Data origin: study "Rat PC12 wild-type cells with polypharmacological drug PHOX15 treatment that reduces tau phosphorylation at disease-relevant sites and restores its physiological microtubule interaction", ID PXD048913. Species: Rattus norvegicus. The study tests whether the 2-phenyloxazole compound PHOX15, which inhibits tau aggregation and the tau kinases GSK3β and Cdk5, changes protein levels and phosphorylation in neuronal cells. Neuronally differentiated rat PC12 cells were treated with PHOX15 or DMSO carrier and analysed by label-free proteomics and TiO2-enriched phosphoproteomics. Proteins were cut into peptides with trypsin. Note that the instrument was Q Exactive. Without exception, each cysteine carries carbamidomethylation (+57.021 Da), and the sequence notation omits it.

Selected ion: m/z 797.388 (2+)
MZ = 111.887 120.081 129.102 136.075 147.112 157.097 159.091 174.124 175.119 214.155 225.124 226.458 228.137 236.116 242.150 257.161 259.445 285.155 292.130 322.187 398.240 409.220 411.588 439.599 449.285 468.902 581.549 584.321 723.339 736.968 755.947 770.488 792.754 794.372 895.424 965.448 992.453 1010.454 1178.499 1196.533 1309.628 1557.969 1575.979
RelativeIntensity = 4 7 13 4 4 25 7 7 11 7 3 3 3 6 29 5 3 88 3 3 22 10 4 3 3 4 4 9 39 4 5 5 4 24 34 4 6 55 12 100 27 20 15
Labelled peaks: 120.081 (immonium F), 129.102 (a(1)), 157.097 (b(1)), 159.091 (immonium W), 175.119 (y(1)), 214.155 (internal QI-CO), 242.150 (internal QI), 257.161 (a(2)), 285.155 (b(2)), 322.187 (y(2)), 398.240 (b(3)), 409.220 (y(3)), 584.321 (b(4)), 723.339 (y(6)), 794.372 (y(7)), 895.424 (y(8)), 992.453 (y(9)-H2O), 1010.454 (y(9)), 1196.533 (y(10)), 1309.628 (y(11))
Ranked matches:
- [Carbamyl]-LQIWDTAGQESFR [strong, 90%]
PTMs: carbamylation on the N-terminus; Elemental formula: C70H104N20O23; Cleavages seen: 10 of 12; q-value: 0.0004; Neutral mass: 1592.761 Da